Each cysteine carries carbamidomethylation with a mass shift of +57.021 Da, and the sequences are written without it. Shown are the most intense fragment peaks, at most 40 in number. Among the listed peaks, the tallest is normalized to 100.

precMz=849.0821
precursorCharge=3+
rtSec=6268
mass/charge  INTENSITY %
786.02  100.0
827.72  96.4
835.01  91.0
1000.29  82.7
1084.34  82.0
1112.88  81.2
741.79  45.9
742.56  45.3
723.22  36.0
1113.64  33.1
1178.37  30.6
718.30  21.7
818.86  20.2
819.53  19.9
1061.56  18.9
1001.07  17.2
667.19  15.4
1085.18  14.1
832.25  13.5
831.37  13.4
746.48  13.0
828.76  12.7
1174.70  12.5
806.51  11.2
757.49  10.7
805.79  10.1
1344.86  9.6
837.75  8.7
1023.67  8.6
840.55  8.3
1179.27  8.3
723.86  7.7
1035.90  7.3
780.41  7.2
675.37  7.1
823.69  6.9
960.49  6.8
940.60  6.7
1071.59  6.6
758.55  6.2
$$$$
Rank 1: (carb)-FMGPAPMSQVRLFNAHPTGAMNK (35%)
Neutral mass: 2544.224 Da
Fragment assignments: 667.19: y18+++, 718.30: y7, 723.22: y20+++, 786.02: y22+++, 1000.29: y18++, 1035.90: y19++, 1061.56: a10, 1071.59: b10-H2O, 1084.34: y20++, 1112.88: y21++, 1178.37: y22++

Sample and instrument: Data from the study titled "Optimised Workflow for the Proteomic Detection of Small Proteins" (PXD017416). The material is from Bacillus subtilis subsp. subtilis str. 168. Conditions of this sample: strain: 168 trp+; material: cells; extract: Lys-C digest; method: LTQ Orbitrap Elite, CID. Peptides were fragmented with CID. Fragment masses are of low resolution, good to about 0.5 m/z.